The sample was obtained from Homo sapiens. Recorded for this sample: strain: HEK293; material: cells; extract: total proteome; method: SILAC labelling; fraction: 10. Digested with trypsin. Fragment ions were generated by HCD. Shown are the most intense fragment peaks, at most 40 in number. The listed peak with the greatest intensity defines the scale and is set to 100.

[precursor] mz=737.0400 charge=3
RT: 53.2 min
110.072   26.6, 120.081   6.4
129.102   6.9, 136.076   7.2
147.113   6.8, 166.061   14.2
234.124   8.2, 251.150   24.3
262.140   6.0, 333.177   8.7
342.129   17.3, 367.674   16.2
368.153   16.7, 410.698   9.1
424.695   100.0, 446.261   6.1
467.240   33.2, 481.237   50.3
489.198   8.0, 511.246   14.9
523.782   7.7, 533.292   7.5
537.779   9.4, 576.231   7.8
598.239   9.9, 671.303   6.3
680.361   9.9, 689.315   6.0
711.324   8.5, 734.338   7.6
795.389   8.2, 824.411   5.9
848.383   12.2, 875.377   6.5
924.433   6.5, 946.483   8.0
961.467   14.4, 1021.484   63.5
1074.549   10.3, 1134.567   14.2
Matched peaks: 424.70 b7^2 | 1021.48 y9 | 481.24 b8^2 | 110.07 imm. H | 251.15 b2 | 342.13 internal PED | 367.67 b6^2 | 511.25 y9^2 | 961.47 b8 | 1134.57 y10 | 848.38 b7 | 1074.55 b9 | 680.36 y6 | 537.78 b9^2 | 333.18 y3 | 795.39 y7 | 489.20 internal PEDF | 576.23 internal PEDFS | 734.34 b6 | 533.29 y5 | 129.10 y1-H2O | 147.11 y1 | 924.43 y8 | 120.08 imm. F | 446.26 y4 | 689.32 internal PEDFSI | 262.14 y2
Candidate: IHC[+57.0215]SVHNIIIPEDFSIADK at M+1 0.90
Mods: carbamidomethylation on C3 | Calculated monoisotopic mass: 2207.1045 Da | Backbone bonds with an ion: 14 of 18 | From protein: Dimethyladenosine transferase (DIMT1, Q9UNQ2) | Location: 257-275